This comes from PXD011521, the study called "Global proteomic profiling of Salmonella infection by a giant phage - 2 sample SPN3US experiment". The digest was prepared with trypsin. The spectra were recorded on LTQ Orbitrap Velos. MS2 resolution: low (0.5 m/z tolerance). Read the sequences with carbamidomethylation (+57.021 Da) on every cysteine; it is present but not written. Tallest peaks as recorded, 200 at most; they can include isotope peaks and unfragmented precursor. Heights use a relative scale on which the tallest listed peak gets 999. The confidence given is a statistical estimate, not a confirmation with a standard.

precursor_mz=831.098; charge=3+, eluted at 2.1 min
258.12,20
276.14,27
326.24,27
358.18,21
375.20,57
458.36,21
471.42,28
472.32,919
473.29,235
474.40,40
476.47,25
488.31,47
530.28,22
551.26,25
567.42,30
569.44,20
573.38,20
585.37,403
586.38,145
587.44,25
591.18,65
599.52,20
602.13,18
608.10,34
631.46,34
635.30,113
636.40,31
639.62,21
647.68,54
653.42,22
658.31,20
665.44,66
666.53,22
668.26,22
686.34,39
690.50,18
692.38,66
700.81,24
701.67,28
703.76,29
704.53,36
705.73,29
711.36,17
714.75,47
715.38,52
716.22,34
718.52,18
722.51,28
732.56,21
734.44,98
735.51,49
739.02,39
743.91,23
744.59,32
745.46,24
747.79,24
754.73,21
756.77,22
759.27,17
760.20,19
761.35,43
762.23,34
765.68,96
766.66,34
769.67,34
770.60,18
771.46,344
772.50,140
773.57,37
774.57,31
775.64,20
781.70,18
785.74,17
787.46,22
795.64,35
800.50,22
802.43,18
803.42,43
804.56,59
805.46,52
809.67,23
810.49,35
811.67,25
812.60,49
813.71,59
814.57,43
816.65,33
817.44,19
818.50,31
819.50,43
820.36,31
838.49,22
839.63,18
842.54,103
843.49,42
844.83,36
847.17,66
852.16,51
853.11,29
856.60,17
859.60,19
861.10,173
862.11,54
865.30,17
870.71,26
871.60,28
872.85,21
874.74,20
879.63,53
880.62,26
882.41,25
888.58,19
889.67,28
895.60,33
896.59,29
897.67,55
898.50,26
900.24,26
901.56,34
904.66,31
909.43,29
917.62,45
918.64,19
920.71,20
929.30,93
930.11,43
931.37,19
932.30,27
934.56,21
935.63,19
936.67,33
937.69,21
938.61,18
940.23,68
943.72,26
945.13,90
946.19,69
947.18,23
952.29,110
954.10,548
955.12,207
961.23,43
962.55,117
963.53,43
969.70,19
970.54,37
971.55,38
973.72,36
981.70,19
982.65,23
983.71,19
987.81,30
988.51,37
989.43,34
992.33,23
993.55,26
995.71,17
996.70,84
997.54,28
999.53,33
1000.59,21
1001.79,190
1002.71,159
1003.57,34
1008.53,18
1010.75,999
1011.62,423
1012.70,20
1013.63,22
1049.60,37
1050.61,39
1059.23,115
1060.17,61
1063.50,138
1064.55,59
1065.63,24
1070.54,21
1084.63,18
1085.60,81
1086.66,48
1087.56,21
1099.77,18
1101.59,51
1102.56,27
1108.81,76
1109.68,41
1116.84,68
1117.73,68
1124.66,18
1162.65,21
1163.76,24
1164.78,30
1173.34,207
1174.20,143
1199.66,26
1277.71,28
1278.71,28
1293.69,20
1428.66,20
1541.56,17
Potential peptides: {"RYDPVIDELLDVTDLVM[+15.9949]LDLK": "99%"}
Mods: oxidation on M17
Molecular formula: C111H183N25O37S
Theoretical neutral mass: 2490.2927 Da
Intensity explained: 13%
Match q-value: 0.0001
Labelled peaks: b20++ at 1173.34, y9 at 1063.50, y8 at 962.55, b18++ at 1059.23, y5 at 635.30, b7-NH3 at 842.54, y6 at 734.44, b13++ at 765.68, b16++ at 929.30, y9 isotope at 1064.55, y3 at 375.20, b9 at 1101.59, y6 isotope at 735.51, y4 at 488.31, y8 isotope at 963.53, b7-NH3 isotope at 843.49, b8 at 988.51, y5 isotope at 636.40, y11 at 1277.71, y11 isotope at 1278.71, b9 isotope at 1102.56, y10 at 1162.65